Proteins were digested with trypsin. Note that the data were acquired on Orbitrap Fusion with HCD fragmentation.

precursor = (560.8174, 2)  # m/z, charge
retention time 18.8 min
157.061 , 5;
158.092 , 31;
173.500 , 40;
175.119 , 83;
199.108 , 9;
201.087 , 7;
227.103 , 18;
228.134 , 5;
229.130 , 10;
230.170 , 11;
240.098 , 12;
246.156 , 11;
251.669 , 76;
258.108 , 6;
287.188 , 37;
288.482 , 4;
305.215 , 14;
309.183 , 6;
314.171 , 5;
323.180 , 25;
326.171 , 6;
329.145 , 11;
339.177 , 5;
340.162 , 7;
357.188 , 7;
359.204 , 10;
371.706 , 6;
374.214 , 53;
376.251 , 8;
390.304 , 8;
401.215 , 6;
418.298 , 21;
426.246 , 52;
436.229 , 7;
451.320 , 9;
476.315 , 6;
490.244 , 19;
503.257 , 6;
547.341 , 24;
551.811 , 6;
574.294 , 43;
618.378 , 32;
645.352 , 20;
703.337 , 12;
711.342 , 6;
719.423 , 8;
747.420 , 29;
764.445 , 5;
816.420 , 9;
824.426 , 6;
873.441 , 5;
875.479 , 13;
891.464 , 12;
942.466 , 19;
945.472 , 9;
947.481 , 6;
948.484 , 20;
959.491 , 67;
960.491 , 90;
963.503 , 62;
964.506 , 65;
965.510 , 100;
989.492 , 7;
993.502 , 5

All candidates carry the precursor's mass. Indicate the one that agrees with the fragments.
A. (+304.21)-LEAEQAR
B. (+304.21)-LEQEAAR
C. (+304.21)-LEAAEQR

The answer is (+304.21)-LEAEQAR, option A. Matched b and y ions: 11 for A, 7 for B and 7 for C.

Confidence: secure
Assignments: 175.119 y(1) | 246.156 y(2) | 374.214 y(3) | 503.257 y(4) | 574.294 y(5) | 703.337 y(6) | 418.298 b(1) | 547.341 b(2) | 618.378 b(3) | 747.420 b(4) | 875.479 b(5) | 158.092 y(1)-NH3 | 229.130 y(2)-NH3 | 357.188 y(3)-NH3 | 390.304 a(1) | 719.423 a(4) | 551.811 parent-H2O++ | 329.145 AEQ internal | 305.215 intact tag